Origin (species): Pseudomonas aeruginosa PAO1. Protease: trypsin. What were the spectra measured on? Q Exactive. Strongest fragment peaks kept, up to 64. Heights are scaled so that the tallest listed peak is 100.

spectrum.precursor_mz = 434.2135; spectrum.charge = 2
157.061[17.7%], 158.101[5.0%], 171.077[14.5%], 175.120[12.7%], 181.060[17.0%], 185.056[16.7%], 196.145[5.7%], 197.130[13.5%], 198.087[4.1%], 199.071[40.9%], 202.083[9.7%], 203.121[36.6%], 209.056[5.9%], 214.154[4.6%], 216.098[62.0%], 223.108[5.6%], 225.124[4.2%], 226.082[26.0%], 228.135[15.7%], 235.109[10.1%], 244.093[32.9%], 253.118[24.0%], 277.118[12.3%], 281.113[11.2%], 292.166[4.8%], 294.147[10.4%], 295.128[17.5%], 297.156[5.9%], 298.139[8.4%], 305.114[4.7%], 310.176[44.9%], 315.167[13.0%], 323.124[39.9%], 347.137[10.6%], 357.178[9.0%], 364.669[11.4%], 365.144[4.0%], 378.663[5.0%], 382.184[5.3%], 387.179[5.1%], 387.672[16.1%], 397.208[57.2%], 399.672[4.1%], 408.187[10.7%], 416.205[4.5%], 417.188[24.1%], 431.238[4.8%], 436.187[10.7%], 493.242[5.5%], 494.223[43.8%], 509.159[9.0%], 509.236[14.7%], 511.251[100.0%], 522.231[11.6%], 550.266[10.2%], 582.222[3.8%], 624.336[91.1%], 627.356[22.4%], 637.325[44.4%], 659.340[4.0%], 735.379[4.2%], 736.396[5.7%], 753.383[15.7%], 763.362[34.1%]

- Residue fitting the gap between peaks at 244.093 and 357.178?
  Peak-to-peak difference 113.085; matches leucine or isoleucine (L/I), residue mass 113.084.

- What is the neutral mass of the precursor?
  Evaluating 2 × (m/z − 1.00728) gives 866.412 Da.

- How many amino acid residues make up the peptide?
  7 residues.

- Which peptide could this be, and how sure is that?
  NELNSYK, 99%

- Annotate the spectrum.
  NS internal	202.08
a2+	216.10
b2-H2O+	226.08
LN internal	228.14
b2+	244.09
y2-H2O+	292.17
LNS-H2O internal	297.16
y2+	310.18
LNS internal	315.17
NSY-H2O internal	347.14
b3+	357.18
NSY internal	365.14
y3+	397.21
y4-H2O+	493.24
y4-NH3+	494.22
y4+	511.25
y5+	624.34
y6+	753.38

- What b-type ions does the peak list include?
  b2 and b3.

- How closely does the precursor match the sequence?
  Theoretical m/z = 434.2140, thus error = -1.1 ppm.

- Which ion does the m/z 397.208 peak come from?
  The ion observed at m/z 397.208 is y3+. It represents the last 3 residues (SYK), charge 1+.

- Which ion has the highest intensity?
  m/z 511.251 corresponds to y4+, i.e. the last 4 residues (NSYK), charge 1+.